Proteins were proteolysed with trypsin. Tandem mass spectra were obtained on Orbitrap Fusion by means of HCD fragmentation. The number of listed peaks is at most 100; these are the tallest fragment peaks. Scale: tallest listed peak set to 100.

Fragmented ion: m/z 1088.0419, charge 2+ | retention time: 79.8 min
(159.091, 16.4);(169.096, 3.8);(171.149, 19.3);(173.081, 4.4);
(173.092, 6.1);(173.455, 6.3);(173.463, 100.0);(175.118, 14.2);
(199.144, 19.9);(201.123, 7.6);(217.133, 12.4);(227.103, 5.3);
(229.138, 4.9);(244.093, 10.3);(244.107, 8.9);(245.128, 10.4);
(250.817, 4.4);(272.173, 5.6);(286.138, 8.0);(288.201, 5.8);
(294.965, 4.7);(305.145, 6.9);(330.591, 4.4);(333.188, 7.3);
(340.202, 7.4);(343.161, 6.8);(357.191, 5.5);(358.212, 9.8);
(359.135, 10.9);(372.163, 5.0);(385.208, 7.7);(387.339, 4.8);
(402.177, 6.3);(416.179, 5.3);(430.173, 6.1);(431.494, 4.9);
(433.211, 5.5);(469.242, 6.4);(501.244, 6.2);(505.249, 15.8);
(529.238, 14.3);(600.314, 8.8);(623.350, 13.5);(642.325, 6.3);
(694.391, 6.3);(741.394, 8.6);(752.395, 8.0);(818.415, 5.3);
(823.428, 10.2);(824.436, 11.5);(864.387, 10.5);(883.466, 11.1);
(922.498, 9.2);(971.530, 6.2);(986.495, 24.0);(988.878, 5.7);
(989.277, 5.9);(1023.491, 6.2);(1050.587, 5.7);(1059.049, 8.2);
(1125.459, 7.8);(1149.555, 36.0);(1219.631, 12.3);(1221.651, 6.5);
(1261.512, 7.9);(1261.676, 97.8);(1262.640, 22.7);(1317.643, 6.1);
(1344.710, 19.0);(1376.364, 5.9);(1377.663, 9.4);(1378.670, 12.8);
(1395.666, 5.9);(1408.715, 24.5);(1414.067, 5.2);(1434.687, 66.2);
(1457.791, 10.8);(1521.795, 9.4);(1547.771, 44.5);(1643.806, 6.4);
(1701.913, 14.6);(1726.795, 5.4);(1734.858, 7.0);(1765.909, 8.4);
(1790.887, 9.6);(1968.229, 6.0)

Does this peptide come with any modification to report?
None to report.

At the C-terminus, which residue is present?
R (arginine).

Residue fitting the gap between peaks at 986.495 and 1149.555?
The difference is 163.060, which corresponds to tyrosine (Y), residue mass 163.063.

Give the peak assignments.
175.118 is y1 +R, 288.201 is y2 +L, 623.350 is y5 +ATY, 752.395 is y6 +E, 823.428 is y7 +A, 986.495 is y8 +Y, 1149.555 is y9 +Y, 1262.640 is y10 +I, 1377.663 is y11 +D, 1434.687 is y12 +G, 1547.771 is y13 +L, 1790.887 is y15 +GW, 199.144 is b2 +VV, 385.208 is b4 +AD, 741.394 is b7 +GWL, 171.149 is a2, 244.093 is internal-ADG, 286.138 is internal-VAD, 343.161 is internal-VADG, 357.191 is internal-GWL, 359.135 is internal-DGW, 430.173 is internal-ADGW, 159.091 is Imm-W, 1378.670 is y11 isotope

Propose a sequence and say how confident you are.
VVADGWLGDIYYAEATYLR
Probability correct: 0.99

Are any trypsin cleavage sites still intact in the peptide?
The peptide contains none.

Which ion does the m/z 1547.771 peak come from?
m/z 1547.771 = y13; the last 13 residues (LGDIYYAEATYLR), charge 1+.

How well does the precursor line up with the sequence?
m/z calculated: 1088.0415. Resulting error: +0.4 ppm.